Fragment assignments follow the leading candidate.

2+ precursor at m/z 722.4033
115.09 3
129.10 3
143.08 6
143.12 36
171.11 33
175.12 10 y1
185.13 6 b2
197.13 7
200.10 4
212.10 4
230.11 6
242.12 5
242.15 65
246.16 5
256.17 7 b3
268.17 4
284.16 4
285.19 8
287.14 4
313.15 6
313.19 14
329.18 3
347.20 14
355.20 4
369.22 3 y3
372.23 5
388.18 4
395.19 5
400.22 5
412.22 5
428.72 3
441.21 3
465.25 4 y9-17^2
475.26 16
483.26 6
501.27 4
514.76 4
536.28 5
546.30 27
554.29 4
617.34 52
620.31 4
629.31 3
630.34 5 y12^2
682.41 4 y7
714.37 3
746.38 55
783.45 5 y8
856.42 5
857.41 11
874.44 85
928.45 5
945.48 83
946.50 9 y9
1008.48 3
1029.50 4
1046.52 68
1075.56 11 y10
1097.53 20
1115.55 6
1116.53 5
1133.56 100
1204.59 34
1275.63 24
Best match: LAAIEYTGKGAPPR (good, 90%)
Calculated monoisotopic mass: 1442.7882 Da | Precursor mass error: +2.7 ppm | Explained intensity: 7% | Bonds covered: 8 of 13 | Source protein: Aminomethyltransferase (gcvT, B2UNH2) | Protein's organism: Akkermansia muciniphila | Measured neutral mass: 1442.792 Da | Stretches of unproven order: L1-A2, G8-A11
Probably mixed in: GIAASTAQEAAQTAR/2 at m/z 723.37, with b2 171.11, b3 242.15, y2 246.16, b4 313.19, y3 347.20, y4 475.26, b6 501.27, y5 546.30, y6 617.34, y7 746.38, y8 874.44, y9 945.48, y10 1046.52, y11 1133.56, y12 1204.59, y13 1275.63

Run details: The sample material stems from Akkermansia muciniphila ATCC BAA-835. Conditions of this sample: strain: MucT (ATCC BAA-835); material: cells; medium: basal medium; treatment: vehicle control; time: 12 h. Proteins were digested with trypsin. Spectra were acquired by HCD fragmentation; the instrument was Orbitrap Exploris 480.